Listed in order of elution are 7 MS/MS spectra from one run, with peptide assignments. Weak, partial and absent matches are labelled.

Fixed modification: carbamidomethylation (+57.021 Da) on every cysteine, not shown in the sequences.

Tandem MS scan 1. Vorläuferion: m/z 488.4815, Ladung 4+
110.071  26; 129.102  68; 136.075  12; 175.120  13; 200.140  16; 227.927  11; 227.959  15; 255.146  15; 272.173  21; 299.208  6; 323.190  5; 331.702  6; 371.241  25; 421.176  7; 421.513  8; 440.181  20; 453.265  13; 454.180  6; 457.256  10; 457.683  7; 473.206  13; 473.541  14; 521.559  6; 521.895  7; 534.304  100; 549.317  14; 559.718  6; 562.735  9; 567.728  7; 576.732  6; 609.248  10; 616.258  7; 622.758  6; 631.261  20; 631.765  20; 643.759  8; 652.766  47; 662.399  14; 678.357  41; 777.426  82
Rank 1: ISVYYNEASSHKYVPR plus a potassium ion in place of a proton (+37.956 Da), site not determined
Estimated probability: 0.40
Other contenders: other (0.60)
Annotated peaks: 110.071 (Imm-H), 136.075 (Imm-Y), 175.120 (y1+), 255.146 (y2-NH3+), 272.173 (y2+), 323.190 (y5-NH3++), 331.702 (y5++), 371.241 (y3+), 473.206 (b12+++), 473.541 (b12+++ 13C), 534.304 (y4+), 662.399 (y5+)

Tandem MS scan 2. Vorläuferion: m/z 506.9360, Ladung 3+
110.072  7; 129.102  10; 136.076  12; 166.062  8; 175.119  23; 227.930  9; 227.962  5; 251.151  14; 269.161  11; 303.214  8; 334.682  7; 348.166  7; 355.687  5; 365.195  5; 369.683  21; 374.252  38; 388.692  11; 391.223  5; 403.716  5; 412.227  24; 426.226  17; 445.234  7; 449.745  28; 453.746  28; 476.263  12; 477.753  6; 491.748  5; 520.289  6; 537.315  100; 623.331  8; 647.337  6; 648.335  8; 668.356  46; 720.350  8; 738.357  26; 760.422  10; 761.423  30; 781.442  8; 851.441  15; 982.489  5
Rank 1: LD(-h2o)HKFDLMYAKR
Estimated probability: 0.85
Other contenders: other (0.15)
Elemental formula: C70H107N19O17S
Mass error: +3.2 ppm
Order taken from the database: L1-H3
Annotated peaks: 110.072 (Imm-H), 136.076 (Imm-Y), 175.119 (y1+), 269.161 (y4++), 303.214 (y2+), 334.682 (y5++), 348.166 (b3+), 369.683 (b6++), 374.252 (y3+), 391.223 (y6++), 426.226 (b7++), 476.263 (b4+), 491.748 (b8++), 520.289 (y4-NH3+), 537.315 (y4+), 623.331 (b5+), 668.356 (y5+), 720.350 (b6-H2O+), 738.357 (b6+), 781.442 (y6+), 851.441 (b7+), 982.489 (b8+)

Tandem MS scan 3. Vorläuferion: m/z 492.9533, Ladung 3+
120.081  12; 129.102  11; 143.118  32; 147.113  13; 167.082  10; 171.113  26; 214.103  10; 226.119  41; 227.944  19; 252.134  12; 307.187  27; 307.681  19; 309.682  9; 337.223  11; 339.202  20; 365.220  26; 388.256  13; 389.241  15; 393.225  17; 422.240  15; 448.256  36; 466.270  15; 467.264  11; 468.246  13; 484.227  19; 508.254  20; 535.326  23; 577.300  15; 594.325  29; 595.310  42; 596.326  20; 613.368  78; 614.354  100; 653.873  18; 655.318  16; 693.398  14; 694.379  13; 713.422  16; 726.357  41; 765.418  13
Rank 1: VAPPGLTQVPQIQ(deam)K
Estimated probability: 0.65
Other contenders: VAPPGLTQVPQ(deam)IQK (0.30)
Same sequence; the site is what is uncertain.
Annotated peaks for the leading candidate: 129.102 (y1-H2O+), 143.118 (a2+), 147.113 (y1+), 171.113 (b2+), 252.134 (int. PPG), 307.681 (y5++), 337.223 (a4+), 339.202 (int. PQI), 365.220 (b4+), 389.241 (y3+), 422.240 (b5+), 466.270 (int. PPGLT), 468.246 (int. PQIQ(deam)), 535.326 (b6+), 594.325 (int. PPGLTQ), 614.354 (y5+), 653.873 (y12++), 713.422 (y6+)

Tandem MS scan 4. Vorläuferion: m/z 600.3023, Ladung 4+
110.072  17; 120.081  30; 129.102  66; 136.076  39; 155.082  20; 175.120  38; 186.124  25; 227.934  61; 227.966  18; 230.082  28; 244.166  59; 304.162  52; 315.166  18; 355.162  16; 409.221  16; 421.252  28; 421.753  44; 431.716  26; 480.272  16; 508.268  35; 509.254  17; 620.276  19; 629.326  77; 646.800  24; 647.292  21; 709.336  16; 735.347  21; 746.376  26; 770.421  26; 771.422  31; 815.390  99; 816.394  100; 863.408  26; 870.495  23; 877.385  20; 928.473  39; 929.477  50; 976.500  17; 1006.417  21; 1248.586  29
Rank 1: QLFHPEQLITGKEDAANN(-nh3)YAR
Estimated probability: 0.20
Other contenders: QLFHPEQLITGKEDAAN(-nh3)NYAR (0.20); other (0.60)
Same sequence; the site is what is uncertain.
Annotated peaks for the leading candidate: 110.072 (Imm-H), 120.081 (Imm-F), 136.076 (Imm-Y), 175.120 (y1+), 315.166 (int. GKE), 355.162 (int. PEQ), 409.221 (y3+), 431.716 (b7-H2O++), 508.268 (b4-H2O+), 509.254 (b4-NH3+), 620.276 (y5+), 646.800 (y12++), 735.347 (b6-NH3+), 863.408 (b7-NH3+), 877.385 (y8+), 976.500 (b8-NH3+), 1006.417 (y9+)

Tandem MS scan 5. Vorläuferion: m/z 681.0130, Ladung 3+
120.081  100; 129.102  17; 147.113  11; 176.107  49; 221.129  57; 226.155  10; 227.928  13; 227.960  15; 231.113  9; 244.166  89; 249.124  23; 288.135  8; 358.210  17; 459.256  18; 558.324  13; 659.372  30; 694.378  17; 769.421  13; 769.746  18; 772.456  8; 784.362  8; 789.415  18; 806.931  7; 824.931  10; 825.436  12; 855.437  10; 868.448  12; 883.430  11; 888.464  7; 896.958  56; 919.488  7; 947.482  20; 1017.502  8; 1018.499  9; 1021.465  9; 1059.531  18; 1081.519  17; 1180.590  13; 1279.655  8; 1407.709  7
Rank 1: FTGSAGIQVVGDDLTVTNPK with a sodium ion in place of a proton (+21.982 Da) (unlocalised)
Estimated probability: 0.90
Other contenders: n/a
Annotated peaks: 120.081 (Imm-F), 129.102 (y1-H2O+), 147.113 (y1+), 221.129 (a2+), 226.155 (y2-H2O+), 231.113 (b2-H2O+), 244.166 (y2+), 249.124 (b2+), 288.135 (b3-H2O+), 358.210 (y3+), 459.256 (y4+), 558.324 (y5+), 659.372 (y6+), 772.456 (y7+), 789.415 (y15++), 824.931 (y16++), 825.436 (y16++ 13C), 868.448 (y17++), 896.958 (y18++), 947.482 (y19++), 1081.519 (y10+), 1180.590 (y11+), 1279.655 (y12+), 1407.709 (y13+)

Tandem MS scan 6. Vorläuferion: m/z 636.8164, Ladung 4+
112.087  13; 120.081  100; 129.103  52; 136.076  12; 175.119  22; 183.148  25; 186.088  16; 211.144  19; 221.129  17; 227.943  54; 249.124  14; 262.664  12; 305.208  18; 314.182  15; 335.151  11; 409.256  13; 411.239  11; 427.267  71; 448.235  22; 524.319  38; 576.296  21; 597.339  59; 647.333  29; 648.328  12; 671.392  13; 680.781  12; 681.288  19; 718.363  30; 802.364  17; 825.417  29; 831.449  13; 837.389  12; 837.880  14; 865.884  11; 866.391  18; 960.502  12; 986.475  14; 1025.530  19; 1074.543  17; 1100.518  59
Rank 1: no reliable match

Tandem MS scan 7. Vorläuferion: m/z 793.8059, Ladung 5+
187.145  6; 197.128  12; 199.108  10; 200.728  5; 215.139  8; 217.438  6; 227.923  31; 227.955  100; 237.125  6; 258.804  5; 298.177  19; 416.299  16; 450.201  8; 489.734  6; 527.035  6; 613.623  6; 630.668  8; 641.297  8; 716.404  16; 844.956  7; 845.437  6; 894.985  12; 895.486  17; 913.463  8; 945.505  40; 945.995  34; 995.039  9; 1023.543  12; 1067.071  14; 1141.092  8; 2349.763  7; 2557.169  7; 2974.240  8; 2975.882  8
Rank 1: LTTPTYGDLN(deam)HLVSATM(ox)SGVTTCLRFPGQLNADLRK
Estimated probability: 0.40
Other contenders: other (0.60)
Annotated peaks: 187.145 (a2+), 197.128 (b2-H2O+), 215.139 (b2+), 298.177 (b3-H2O+), 416.299 (y3+), 630.668 (y16+++), 716.404 (y6+), 894.985 (y15++), 895.486 (y15++ 13C), 945.505 (y16++), 995.039 (y17++), 1023.543 (y18++), 1067.071 (y19++)

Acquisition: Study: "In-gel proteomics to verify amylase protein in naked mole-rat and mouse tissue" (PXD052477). The study's record names Mus musculus and Heterocephalus glaber. The digest was prepared with trypsin. Measured on Orbitrap Exploris 480 (HCD).